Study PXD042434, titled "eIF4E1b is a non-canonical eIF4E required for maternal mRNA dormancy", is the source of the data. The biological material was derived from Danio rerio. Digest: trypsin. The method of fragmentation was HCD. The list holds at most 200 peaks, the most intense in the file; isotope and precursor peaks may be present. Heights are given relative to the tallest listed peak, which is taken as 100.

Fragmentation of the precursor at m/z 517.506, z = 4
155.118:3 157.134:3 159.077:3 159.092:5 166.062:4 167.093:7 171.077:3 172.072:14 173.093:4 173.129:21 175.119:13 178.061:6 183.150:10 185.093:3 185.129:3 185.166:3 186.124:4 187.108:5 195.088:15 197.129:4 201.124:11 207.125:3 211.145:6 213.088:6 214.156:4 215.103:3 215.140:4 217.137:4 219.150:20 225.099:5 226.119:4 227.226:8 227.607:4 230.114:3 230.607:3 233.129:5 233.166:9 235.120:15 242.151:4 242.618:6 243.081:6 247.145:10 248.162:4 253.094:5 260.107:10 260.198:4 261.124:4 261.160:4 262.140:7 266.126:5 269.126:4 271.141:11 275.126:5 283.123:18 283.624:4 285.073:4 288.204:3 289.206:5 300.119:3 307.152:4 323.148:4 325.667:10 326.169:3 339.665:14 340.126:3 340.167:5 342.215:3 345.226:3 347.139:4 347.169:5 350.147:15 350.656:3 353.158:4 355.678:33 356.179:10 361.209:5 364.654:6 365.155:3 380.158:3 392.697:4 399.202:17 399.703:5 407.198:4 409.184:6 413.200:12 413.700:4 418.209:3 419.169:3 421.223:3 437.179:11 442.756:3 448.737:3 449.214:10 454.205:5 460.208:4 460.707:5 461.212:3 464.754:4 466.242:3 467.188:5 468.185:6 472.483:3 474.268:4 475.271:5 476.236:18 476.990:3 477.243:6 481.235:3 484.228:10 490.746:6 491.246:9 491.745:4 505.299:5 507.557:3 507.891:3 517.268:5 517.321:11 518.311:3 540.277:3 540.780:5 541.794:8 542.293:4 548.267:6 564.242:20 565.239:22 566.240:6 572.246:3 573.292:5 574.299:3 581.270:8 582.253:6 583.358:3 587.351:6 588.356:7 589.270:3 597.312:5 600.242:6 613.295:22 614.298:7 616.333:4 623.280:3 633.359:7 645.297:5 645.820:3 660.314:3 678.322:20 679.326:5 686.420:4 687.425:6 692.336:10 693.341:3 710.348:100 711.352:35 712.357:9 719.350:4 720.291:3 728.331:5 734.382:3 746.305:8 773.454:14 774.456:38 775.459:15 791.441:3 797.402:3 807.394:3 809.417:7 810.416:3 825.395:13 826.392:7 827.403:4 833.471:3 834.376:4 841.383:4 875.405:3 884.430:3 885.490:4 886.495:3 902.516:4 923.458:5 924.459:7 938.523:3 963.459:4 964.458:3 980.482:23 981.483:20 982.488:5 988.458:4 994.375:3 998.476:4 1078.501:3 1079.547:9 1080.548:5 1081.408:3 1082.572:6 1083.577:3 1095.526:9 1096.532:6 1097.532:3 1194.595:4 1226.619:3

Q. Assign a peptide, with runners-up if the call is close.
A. {"YPDSHQLFVGNVPHDVDK": "99%"}

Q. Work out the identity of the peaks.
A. a2+ (233.129), b2+ (261.124), y2+ (262.140), int VGN (271.141), int PDS (300.119), y5++ (307.152), int DSH (340.126), y6-NH3++ (347.169), int PHD (350.147), int SHQ (353.158), y6++ (355.678), y6++ 13C (356.179), y3+ (361.209), b6++ (364.654), b6++ 13C (365.155), int FVGN (418.209), int PDSH (437.179), int VPHD (449.214), int SHQL (466.242), int HDVD (467.188), int DSHQ (468.185), y4+ (476.236), y4+ 13C (477.243), y9++ (490.746), y10++ (540.277), int PHDVD (564.242), int PDSHQ (565.239), int PDSHQ 13C (566.240), a5+ (572.246), b5+ (600.242), y5+ (613.295), y5+ 13C (614.298), int PDSHQL (678.322), int PDSHQL 13C (679.326), y6-H2O+ (692.336), y6-H2O+ 13C (693.341), y6+ (710.348), y6+ 13C (711.352), y6+ 13C2 (712.357), b13-NH3++ (719.350), y13++ (734.382), y7+ (809.417), y7+ 13C (810.416), b7+ (841.383), y8+ (923.458), y9-NH3+ (963.459), y9-NH3+ 13C (964.458), y9+ (980.482), y9+ 13C (981.483), y9+ 13C2 (982.488), b8+ (988.458), y10+ (1079.547), y10+ 13C (1080.548), y11+ (1226.619)
Looks chimeric with: MQSVIELGR, charge 2, m/z 516.78; its peaks: y1+ (175.119), b2+ (260.107), y3+ (345.226), b3+ (347.139), y4+ (474.268), y5+ (587.351), y6+ (686.420), y7+ (773.454)